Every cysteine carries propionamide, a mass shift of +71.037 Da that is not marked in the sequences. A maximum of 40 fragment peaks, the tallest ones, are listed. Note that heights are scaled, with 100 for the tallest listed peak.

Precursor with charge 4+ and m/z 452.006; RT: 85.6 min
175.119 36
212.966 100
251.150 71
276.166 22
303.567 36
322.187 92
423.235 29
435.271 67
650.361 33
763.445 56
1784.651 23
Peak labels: y1 = 175.12; b2 = 251.15; y2 = 276.17; b3 = 322.19; y3 = 423.24; b4 = 435.27; y5 = 650.36; y6 = 763.45
Putative peptide: LHAILEDIHINLFTR (0.99)
PTMs: none | Molecular formula: C83H133N23O22 | Monoisotopic mass: 1803.9996 Da | Explained intensity: 72% | Backbone bonds with an ion: 8 of 14 | Protein: Bifunctional glutamate/proline--tRNA ligase (EPRS1, A0AAA9TMZ2) | Stretches of unproven order: L1-H2, L5-H9, N11-L12

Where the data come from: The biological source of the sample is Bos taurus. Sample details: strain: German Holstein; material: kidney cortex and medulla; medium: total mixed ration, 15% crude protein. enzyme=trypsin. Instrument: Q Exactive HF.